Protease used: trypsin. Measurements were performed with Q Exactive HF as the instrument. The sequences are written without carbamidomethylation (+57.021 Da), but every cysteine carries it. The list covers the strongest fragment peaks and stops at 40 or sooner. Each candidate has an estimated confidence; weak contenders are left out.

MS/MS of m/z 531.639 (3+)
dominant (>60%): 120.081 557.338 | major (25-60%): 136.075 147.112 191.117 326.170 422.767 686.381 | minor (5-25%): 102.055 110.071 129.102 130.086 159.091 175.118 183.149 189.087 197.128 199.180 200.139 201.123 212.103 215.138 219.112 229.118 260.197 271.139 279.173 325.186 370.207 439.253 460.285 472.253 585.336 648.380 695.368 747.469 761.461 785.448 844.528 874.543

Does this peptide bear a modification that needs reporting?
No, nothing to report.

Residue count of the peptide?
It has 15 residues.

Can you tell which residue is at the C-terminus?
That is arginine (R).

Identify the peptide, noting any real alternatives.
VNGVPLDLVEPATLR, 99%

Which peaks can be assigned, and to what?
175.118 -> y1, 460.285 -> y4, 557.338 -> y5, 279.173 -> y5^2, 686.381 -> y6, 785.448 -> y7, 271.139 -> b3, 370.207 -> b4, 695.368 -> b7, 326.170 -> int. PLD, 439.253 -> int. PLDL, 102.055 -> imm(E)

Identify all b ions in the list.
b3, b4 and b7.

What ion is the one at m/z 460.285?
Ion y4 is the peak at m/z 460.285: the last 4 residues (ATLR), charge 1+.

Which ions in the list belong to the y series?
y1, y4, y5, y6 and y7.